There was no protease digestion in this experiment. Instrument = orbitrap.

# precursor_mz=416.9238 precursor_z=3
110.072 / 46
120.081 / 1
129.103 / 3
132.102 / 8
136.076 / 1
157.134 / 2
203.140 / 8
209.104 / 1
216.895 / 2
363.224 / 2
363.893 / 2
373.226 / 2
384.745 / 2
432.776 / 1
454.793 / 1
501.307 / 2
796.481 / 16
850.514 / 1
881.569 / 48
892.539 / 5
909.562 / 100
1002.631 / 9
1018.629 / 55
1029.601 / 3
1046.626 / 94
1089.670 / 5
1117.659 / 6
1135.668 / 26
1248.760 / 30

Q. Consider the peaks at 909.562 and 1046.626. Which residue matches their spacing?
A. That is a gap of 137.064, so it matches histidine (H) (residue mass 137.059).

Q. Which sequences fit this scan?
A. RLAVREAIHAL (prob. 99%)

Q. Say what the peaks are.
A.
132.102,y1
203.140,y2
363.224,b6^2
796.481,b7
909.562,b8
1046.626,b9
1117.659,b10
892.539,b8-NH3
1029.601,b9-NH3
881.569,a8
1018.629,a9
1089.670,a10
1248.760,precursor
209.104,HA internal
110.072,Imm-H

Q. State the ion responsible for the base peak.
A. m/z 909.562 is identified as b8, representing the first 8 residues (RLAVREAI), charge 1+.